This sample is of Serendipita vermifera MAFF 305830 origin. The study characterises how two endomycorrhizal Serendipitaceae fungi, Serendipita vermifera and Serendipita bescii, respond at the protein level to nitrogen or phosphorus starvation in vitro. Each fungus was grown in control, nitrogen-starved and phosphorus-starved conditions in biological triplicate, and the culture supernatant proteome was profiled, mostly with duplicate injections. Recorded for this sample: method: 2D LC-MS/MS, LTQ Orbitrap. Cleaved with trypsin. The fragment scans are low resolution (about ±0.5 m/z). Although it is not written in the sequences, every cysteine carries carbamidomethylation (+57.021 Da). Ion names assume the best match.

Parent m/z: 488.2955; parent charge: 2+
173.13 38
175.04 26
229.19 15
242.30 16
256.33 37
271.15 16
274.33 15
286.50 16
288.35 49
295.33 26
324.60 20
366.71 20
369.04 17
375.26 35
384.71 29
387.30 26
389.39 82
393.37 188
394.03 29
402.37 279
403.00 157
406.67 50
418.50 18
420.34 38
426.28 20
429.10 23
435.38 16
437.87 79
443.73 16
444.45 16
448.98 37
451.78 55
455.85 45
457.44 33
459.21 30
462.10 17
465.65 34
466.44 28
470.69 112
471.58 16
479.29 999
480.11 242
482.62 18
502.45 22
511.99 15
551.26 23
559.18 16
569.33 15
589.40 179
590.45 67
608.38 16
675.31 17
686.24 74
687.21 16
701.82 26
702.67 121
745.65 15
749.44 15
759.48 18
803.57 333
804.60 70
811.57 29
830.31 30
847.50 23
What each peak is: b2 173.13, b3-H2O 256.33, y6(2+) 295.33, b4 387.30, y4 389.39, y8-H2O(2+) 393.37, y8(2+) 402.37, y9(2+) 437.87, p-H2O(2+) 479.29, y5 502.45, y6 589.40, y6 iso1 590.45, y7 702.67, y8 803.57, y8 iso1 804.60, b9-H2O 811.57
Suggested sequence: TATLSLGGKK (very strong, 99%)
PTMs: none | Calculated monoisotopic mass: 974.5760 Da | Precursor error: +0.4 ppm | Explained intensity: 61% | Bond coverage: 6 of 9 | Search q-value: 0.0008 | Organism: Serendipita vermifera | Stretches of unproven order: G7-K10